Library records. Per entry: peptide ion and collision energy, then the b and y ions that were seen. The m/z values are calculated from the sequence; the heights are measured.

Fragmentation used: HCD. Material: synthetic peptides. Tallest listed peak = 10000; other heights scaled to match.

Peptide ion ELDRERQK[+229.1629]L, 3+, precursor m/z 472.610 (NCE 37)
132.102   4442 [y1]
243.134   2221 [b2]
387.263   7774 [y4++]
400.206   5555 [b6++]
451.785   10000 [y5++]
489.360   10000 [y2]
617.418   6665 [y3]

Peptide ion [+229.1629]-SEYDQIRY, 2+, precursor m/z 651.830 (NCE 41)
182.081   700 [y1]
317.202   1300 [b1]
338.182   800 [y2]
446.245   4700 [b2]
451.266   500 [y3]
579.325   4800 [y4]
609.308   2700 [b3]
694.352   1300 [y5]
724.335   10000 [b4]
852.394   3501 [b5]
857.415   800 [y6]
965.478   800 [b6]
986.458   500 [y7]

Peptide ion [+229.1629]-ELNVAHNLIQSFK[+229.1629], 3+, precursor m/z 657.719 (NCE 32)
359.213   100 [b1]
376.276   1100 [y1]
447.256   3201 [b6++]
472.297   100 [b2]
504.277   10000 [b7++]
523.344   1300 [y2]
560.819   7402 [b8++]
586.340   600 [b3]
608.356   700 [y8++]
610.376   3201 [y3]
617.361   2200 [b9++]
681.391   1000 [b10++]
685.408   1200 [b4]
724.907   300 [b11++]
738.435   5400 [y4]
756.445   3501 [b5]
851.519   3201 [y5]
893.504   600 [b6]
964.603   1200 [y6]
1007.547   100 [b7]
1078.646   900 [y7]
1120.631   100 [b8]
1215.705   100 [y8]

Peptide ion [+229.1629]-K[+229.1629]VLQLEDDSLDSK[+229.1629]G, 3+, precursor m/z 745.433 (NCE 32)
294.218   1200 [b1++]
343.752   2500 [b2++]
400.294   4800 [b3++]
433.297   1400 [y2]
464.323   10000 [b4++]
520.329   7402 [y3]
520.865   3999 [b5++]
585.387   4600 [b6++]
587.428   1000 [b1]
635.356   4800 [y4]
642.900   4700 [b7++]
686.497   700 [b2]
700.414   6699 [b8++]
743.930   3301 [b9++]
748.440   1600 [y5]
799.581   700 [b3]
800.472   600 [b10++]
835.472   2800 [y6]
857.985   2300 [b11++]
901.501   200 [b12++]
927.639   800 [b4]
950.499   1700 [y7]
1065.526   1600 [y8]
1169.766   200 [b6]
1194.569   1100 [y9]
1284.793   200 [b7]
1307.653   700 [y10]
1399.820   200 [b8]
1435.711   200 [y11]
1486.852   100 [b9]
1548.795   100 [y12]

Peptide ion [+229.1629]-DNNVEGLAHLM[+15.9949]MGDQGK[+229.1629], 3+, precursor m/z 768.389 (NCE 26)
376.276   1035 [y1]
433.297   1724 [y2]
561.356   2413 [y3]
562.786   1379 [y8++]
590.301   10000 [b9++]
631.315   4482 [y9++]
646.843   7588 [b10++]
676.383   1379 [y4]
720.361   6895 [b11++]
733.404   3794 [y5]
751.886   1379 [y12++]
785.881   3794 [b12++]
801.394   1379 [b5]
814.392   1379 [b13++]
858.415   1035 [b6]
864.445   3447 [y6]
871.906   3103 [b14++]
935.935   1379 [b15++]
971.500   1724 [b7]
1011.480   2759 [y7]
1042.537   3794 [b8]
1124.564   1035 [y8]

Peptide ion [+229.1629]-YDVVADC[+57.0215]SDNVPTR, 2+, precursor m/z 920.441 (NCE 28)
175.119   1400 [y1]
276.167   1000 [y2]
373.219   3301 [y3]
393.234   3101 [b1]
472.288   1400 [y4]
508.260   10000 [b2]
586.331   10000 [y5]
607.329   5200 [b3]
706.397   5601 [b4]
777.434   2600 [b5]
892.461   7700 [b6]
948.420   9502 [y8]
1063.447   2300 [y9]
1134.484   3701 [y10]
1233.553   3201 [y11]
1254.551   4800 [b9]
1332.621   4700 [y12]
1368.594   1400 [b10]
1447.648   1700 [y13]
1467.662   2200 [b11]

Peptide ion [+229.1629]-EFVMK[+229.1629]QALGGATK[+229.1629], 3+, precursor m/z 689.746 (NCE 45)
359.213   9702 [b1]
376.276   4399 [y1]
477.323   3000 [y2]
506.281   10000 [b2]
547.328   2700 [b5++]
548.361   1200 [y3]
605.350   8599 [b3]
611.357   3601 [b6++]
646.875   1500 [b7++]
662.403   5801 [y5]
666.424   400 [y9++]
703.418   300 [b8++]
731.928   1000 [b9++]
736.390   3799 [b4]
760.439   800 [b10++]
775.488   2900 [y6]
781.479   200 [y11++]
846.525   2600 [y7]
855.013   200 [y12++]
974.583   1100 [y8]
1093.648   500 [b5]
1221.707   600 [b6]
1292.744   200 [b7]
1462.849   200 [b9]

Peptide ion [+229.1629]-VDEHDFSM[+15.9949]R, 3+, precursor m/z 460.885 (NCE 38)
175.119   1400 [y1]
322.154   100 [y2]
329.239   1100 [b1]
355.687   2700 [b4++]
404.674   500 [y6++]
409.186   600 [y3]
413.201   5000 [b5++]
444.266   10000 [b2]
486.735   300 [b6++]
530.251   200 [b7++]
556.255   800 [y4]
573.308   8198 [b3]
671.282   900 [y5]
710.367   200 [b4]
825.394   200 [b5]

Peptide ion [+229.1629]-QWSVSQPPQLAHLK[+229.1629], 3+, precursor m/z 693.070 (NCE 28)
313.713   2322 [y3++]
349.232   714 [y4++]
358.229   893 [b1]
376.276   2856 [y1]
405.774   536 [y5++]
489.360   2678 [y2]
518.329   536 [y7++]
544.308   536 [b2]
566.856   10000 [y8++]
626.419   2678 [y3]
630.885   179 [y9++]
631.340   536 [b3]
697.456   2142 [y4]
730.409   1250 [b4]
794.925   893 [b12++]
810.540   714 [y5]
817.441   714 [b5]
851.467   893 [b13++]
860.491   357 [y13++]
945.499   3750 [b6]
1035.651   714 [y7]
1132.704   714 [y8]
1451.784   179 [b11]

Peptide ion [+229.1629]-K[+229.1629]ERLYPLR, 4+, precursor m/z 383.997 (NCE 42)
175.119   10000 [y1]
193.132   900 [y3++]
288.203   2000 [y2]
291.529   3401 [b3+++]
294.218   1600 [b1++]
329.223   800 [b4+++]
358.739   2900 [b2++]
383.578   900 [b5+++]
385.256   7100 [y3]
409.256   500 [y6++]
415.929   300 [b6+++]
436.790   600 [b3++]
473.777   300 [y7++]
493.332   200 [b4++]
548.319   1500 [y4]
574.863   100 [b5++]
661.403   1100 [y5]

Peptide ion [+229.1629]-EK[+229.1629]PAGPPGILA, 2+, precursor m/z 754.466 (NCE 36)
203.139   400 [y2]
470.297   200 [y5]
471.295   3301 [b5++]
519.821   2000 [b6++]
567.350   1000 [y6]
568.347   400 [b7++]
596.858   10000 [b8++]
653.400   4900 [b9++]
709.942   1600 [b10++]
716.471   900 [b2]
792.461   200 [y9]
884.561   500 [b4]
941.582   1000 [b5]
1149.719   100 [y10]
1192.709   300 [b8]
1305.793   100 [b9]